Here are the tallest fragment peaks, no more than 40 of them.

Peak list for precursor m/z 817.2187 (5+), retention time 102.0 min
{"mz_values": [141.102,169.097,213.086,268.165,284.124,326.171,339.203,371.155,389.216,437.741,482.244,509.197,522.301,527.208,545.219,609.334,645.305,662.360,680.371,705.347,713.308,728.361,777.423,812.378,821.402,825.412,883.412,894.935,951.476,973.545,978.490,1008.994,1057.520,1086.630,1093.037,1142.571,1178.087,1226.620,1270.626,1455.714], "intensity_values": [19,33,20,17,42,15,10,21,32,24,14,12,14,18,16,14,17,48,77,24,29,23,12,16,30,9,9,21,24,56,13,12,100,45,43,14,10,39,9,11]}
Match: AVTLHSAPPVLPADSSSPAVAPDLFWGTYRPHVYFGMK, probability 0.99
Calculated monoisotopic mass: 4081.0560 Da | Taxon: Homo sapiens
Assignments: y4 at 482.244 | y5 at 645.305 | y8 at 978.490 | y12 at 1455.714 | y12++ at 728.361 | y13++ at 821.402 | y14++ at 894.935 | y15++ at 951.476 | y16++ at 1008.994 | y17++ at 1057.520 | y17+++ at 705.347 | y18++ at 1093.037 | y19++ at 1142.571 | y20++ at 1178.087 | y21++ at 1226.620 | b5 at 522.301 | b6 at 609.334 | b7 at 680.371 | b8 at 777.423 | b8++ at 389.216 | b9++ at 437.741 | b10 at 973.545 | b11 at 1086.630 | b7-H2O at 662.360 | int(AP-CO) at 141.102 | int(AP) at 169.097 | int(PD) at 213.086 | int(PAV) at 268.165 | int(PAD) at 284.124 | int(PDL) at 326.171 | int(PAVA) at 339.203 | int(PADS) at 371.155 | int(PADSSS) at 545.219

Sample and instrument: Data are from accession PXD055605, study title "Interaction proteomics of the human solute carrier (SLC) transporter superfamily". Organism(s): Homo sapiens. Affinity purification–mass spectrometry map of protein interactors for about 400 human solute carrier transporters, each expressed as a doxycycline-inducible strep-HA-tagged bait in HEK 293 cells. This subset holds two biological replicate pulldowns of a single bait, SLC15A3. The sample: strain: HEK 293 Jump In T-REx; material: cells; genotype: overexpression of strep-HA-tagged SLC15A3; treatment: doxycycline induction; dose: 1 µg/mL doxycycline; time: 24 h induction; medium: high-glucose DMEM with 10% FBS; extract: StrepTactin affinity purification. Enzyme used for proteolysis: trypsin. The spectra come from Q Exactive, and fragmentation was by HCD.